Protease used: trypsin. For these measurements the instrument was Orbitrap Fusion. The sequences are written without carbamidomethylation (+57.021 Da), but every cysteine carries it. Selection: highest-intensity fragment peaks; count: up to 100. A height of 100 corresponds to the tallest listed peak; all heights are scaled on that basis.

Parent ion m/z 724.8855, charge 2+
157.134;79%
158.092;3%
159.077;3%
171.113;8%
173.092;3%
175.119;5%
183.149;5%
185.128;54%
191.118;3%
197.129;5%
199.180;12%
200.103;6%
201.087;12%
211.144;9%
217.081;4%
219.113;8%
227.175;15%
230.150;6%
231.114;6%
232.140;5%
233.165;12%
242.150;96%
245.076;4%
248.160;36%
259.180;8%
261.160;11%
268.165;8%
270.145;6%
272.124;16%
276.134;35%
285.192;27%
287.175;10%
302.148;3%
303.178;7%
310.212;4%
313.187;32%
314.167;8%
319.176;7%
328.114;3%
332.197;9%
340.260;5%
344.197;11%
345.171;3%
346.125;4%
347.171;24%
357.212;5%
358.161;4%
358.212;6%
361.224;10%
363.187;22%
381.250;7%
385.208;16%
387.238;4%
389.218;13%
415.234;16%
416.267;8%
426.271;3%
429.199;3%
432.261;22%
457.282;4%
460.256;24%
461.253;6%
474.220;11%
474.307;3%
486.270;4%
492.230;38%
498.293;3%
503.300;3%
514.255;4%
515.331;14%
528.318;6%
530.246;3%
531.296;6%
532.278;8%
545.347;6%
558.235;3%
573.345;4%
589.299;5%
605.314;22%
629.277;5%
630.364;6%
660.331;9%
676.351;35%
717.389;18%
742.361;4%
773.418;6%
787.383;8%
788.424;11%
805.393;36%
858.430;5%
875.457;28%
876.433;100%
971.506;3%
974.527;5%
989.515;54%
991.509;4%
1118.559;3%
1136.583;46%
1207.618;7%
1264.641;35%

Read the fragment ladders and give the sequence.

Precursor record: m/z 724.8855 | charge 2+ | neutral mass 1447.756 Da.

y ions, from the C-terminus, starting at water plus a proton (19.018):
y2 248.160: +229.142 = a gap consistent with K + T
y3 363.187: +115.027 = D
y4 492.230: +129.043 = E
y5 605.314: +113.084 = L/I
y6 676.351: +71.037 = A
y7 805.393: +129.042 = E
y8 876.433: +71.040 = A
y9 989.515: +113.082 = L/I
y10 1136.583: +147.068 = F
y11 1207.618: +71.035 = A
y12 1264.641: +57.023 = G
MH+ - last y ion: 184.12 = a gap consistent with A + L/I

b series, reading in from the N-terminus, initial value a proton (1.007):
b2 185.128: +184.121 = a gap consistent with A + L/I
b3 242.150: +57.022 = G
b4 313.187: +71.037 = A
b5 460.256: +147.069 = F
b6 573.345: +113.089 = L/I
b8 773.418: +200.073 = a gap consistent with A + E

What the steps support is [184.121]GAFLAEALED[229.142]; they leave the rest open. Leu and Ile weigh the same, so both are written L.

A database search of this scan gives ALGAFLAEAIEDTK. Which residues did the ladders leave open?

AL accounts for the 184.121 gap (calc. 184.121).
TK accounts for the 229.142 gap (calc. 229.143).
Whole peptide: calculated 1447.756 Da, measured 1447.756.

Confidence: 99%
Peak labels: {"y2": 248.160, "y3": 363.187, "y4": 492.230, "y5": 605.314, "y6": 676.351, "y7": 805.393, "y8": 876.433, "y9": 989.515, "y10": 1136.583, "y11": 1207.618, "y12": 1264.641, "b2": 185.128, "b3": 242.150, "b4": 313.187, "b5": 460.256, "b6": 573.345, "b8": 773.418, "y2-18": 230.150, "y4-18": 474.220, "y7-18": 787.383, "y9-18": 971.506, "a2": 157.134, "a4": 285.192, "a5": 432.261, "a6": 545.347, "int(LG)": 171.113, "int(AE-28)": 173.092, "int(AF-28)": 191.118, "int(AE)": 201.087, "int(DT)": 217.081, "int(AF)": 219.113, "int(FL-28)": 233.165, "int(ED)": 245.076, "int(FL)": 261.160, "int(AEA)": 272.124, "int(GAF)": 276.134, "int(EDT-18)": 328.114, "int(AFL)": 332.197, "int(EDT)": 346.125, "int(IED)": 358.161, "int(LAEA)": 385.208, "int(LGAF)": 389.218, "int(AIED)": 429.199}